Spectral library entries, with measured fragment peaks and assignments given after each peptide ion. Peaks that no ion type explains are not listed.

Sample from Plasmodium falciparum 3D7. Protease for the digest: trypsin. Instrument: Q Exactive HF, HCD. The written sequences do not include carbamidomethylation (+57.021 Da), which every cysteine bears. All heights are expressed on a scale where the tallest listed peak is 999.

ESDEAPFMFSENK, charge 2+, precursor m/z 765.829
120.081 / 182 (imm(F))
129.103 / 272 (y1-18)
141.103 / 104 (int. AP-28)
147.113 / 146 (y1)
169.098 / 134 (int. AP)
185.056 / 113 (int. SD-18)
189.087 / 119 (a2)
199.072 / 178 (b2-18)
201.087 / 189 (int. EA)
203.067 / 143 (int. SD)
217.083 / 180 (b2)
217.134 / 332 (int. PF-28)
245.077 / 645 (int. DE)
245.128 / 387 (int. PF)
261.156 / 322 (y2)
314.098 / 369 (b3-18)
316.115 / 263 (int. DEA)
332.110 / 266 (b3)
372.190 / 116 (y3-18)
376.169 / 273 (int. PFM)
403.147 / 109 (int. SDEA)
443.140 / 171 (b4-18)
477.232 / 430 (y4)
624.302 / 373 (y5)
755.343 / 334 (y6)
902.408 / 189 (y7)
982.437 / 118 (y8-17)
999.463 / 999 (y8)
1070.501 / 196 (y9)
How sure: 0.90

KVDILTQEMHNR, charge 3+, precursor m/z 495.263
110.072 / 815 (imm(H))
175.120 / 814 (y1)
211.144 / 195 (b2-17)
213.615 / 211 (y3^2)
272.134 / 255 (y2-17)
289.163 / 458 (y2)
326.171 / 200 (b3-17)
399.171 / 195 (y6-17^2)
409.194 / 216 (y3-17)
426.221 / 752 (y3)
456.281 / 290 (b4)
557.263 / 840 (y4)
686.304 / 814 (y5)
797.339 / 332 (y6-17)
814.361 / 503 (y6)
915.412 / 999 (y7)
1028.502 / 401 (y8)
How sure: 0.99

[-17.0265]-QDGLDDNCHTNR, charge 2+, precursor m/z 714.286
110.071 / 730 (imm(H))
143.118 / 262 (int. GL-28)
171.113 / 133 (int. GL)
175.119 / 532 (y1)
227.066 / 178 (b2)
289.161 / 477 (y2)
369.177 / 491 (a4)
390.209 / 999 (y3)
397.173 / 217 (b4)
401.173 / 328 (y6^2)
458.691 / 195 (y7^2)
510.239 / 132 (y4-17)
512.200 / 164 (b5)
516.199 / 228 (y8^2)
527.269 / 849 (y4)
601.252 / 149 (y10^2)
687.294 / 453 (y5)
705.765 / 184 (precursor-17^2)
784.318 / 131 (y6-17)
801.342 / 502 (y6)
916.370 / 540 (y7)
1013.381 / 130 (y8-18)
1014.367 / 235 (y8-17)
1031.395 / 708 (y8)
How sure: 0.99

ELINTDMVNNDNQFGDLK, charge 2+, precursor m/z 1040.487
147.113 / 199 (y1)
198.088 / 99 (int. NT-18)
215.139 / 899 (a2)
216.098 / 437 (int. NT)
225.122 / 181 (b2-18)
228.134 / 290 (int. IN)
243.134 / 999 (b2)
260.197 / 411 (y2)
313.114 / 110 (int. NTD-18)
320.124 / 92 (int. FGD)
331.125 / 293 (int. NTD)
338.207 / 128 (b3-18)
356.218 / 111 (b3)
375.225 / 96 (y3)
432.245 / 342 (y4)
462.165 / 145 (int. NTDM)
553.300 / 117 (b5-18)
579.315 / 476 (y5)
707.371 / 117 (y6)
821.417 / 395 (y7)
936.447 / 225 (y8)
1050.487 / 298 (y9)
1147.509 / 229 (y10-17)
1164.530 / 780 (y10)
1263.600 / 378 (y11)
1394.637 / 252 (y12)
1509.666 / 214 (y13)
1610.713 / 136 (y14)
1724.752 / 141 (y15)
How sure: 0.99